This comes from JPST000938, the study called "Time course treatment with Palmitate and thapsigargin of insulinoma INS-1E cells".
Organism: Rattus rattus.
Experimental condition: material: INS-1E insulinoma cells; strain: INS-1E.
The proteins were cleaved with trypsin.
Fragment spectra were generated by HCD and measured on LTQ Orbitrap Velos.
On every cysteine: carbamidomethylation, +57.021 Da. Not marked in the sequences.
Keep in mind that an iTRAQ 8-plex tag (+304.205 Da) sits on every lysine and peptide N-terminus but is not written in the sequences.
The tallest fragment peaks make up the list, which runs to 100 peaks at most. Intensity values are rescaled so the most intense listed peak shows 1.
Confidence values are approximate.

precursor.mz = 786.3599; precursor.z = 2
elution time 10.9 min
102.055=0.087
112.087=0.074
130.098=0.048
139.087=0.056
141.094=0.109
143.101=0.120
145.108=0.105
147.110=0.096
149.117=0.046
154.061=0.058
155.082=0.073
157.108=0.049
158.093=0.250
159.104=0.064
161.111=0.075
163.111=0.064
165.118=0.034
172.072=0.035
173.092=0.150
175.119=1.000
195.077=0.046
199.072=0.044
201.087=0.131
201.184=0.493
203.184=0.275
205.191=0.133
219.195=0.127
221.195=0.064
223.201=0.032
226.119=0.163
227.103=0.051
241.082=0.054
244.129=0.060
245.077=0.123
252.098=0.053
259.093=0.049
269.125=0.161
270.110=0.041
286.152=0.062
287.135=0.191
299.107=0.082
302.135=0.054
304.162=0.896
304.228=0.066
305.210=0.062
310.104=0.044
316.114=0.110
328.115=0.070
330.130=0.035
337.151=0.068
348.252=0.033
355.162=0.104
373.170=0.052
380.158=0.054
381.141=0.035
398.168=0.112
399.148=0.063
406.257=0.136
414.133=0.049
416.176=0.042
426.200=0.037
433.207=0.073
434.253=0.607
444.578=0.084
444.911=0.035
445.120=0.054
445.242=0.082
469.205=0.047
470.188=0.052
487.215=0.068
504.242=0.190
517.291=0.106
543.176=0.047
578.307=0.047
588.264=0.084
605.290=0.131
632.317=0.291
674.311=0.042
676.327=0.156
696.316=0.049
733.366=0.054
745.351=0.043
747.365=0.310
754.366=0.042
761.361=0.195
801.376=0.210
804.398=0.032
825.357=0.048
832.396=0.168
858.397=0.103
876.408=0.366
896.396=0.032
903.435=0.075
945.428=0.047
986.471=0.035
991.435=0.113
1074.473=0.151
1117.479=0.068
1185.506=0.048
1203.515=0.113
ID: EM[Oxidation]DEAATAEER - 99%
Formula: C55[13C]7H102N17[15N]O27S; Mass error: -2.2 ppm; Matched intensity: 62%; Bond coverage: 10 of 10; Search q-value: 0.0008
Ion assignments: 102.055 -> imm(E); 112.087 -> imm(R-NH3); 155.082 -> int. AT-H2O; 157.108 -> y1-H2O+; 158.093 -> y1-NH3+; 173.092 -> int. AT; 175.119 -> y1+; 201.087 -> int. EA; 226.119 -> int. AAT-H2O; 241.082 -> int. EE-H2O; 244.129 -> int. AAT; 245.077 -> int. DE; 259.093 -> int. EE; 286.152 -> y2-H2O+; 287.135 -> y2-NH3+; 302.135 -> int. TAE; 304.162 -> y2+; 305.210 -> whole tag; 316.114 -> int. DEA; 330.130 -> int. AEE; 373.170 -> int. EAAT; 406.257 -> a1+; 416.176 -> y3-NH3+; 433.207 -> y3+; 434.253 -> b1+; 487.215 -> y4-NH3+; 504.242 -> y4+; 517.291 -> b2-CH4SO+; 588.264 -> y5-NH3+; 605.290 -> y5+; 632.317 -> b3-CH4SO+; 676.327 -> y6+; 696.316 -> b3+; 747.365 -> y7+; 754.366 -> p-CH4SO++; 761.361 -> b4-CH4SO+; 825.357 -> b4+; 832.396 -> b5-CH4SO+; 858.397 -> y8-H2O+; 876.408 -> y8+; 896.396 -> b5+; 903.435 -> b6-CH4SO+; 991.435 -> y9+; 1074.473 -> y10-CH4SO+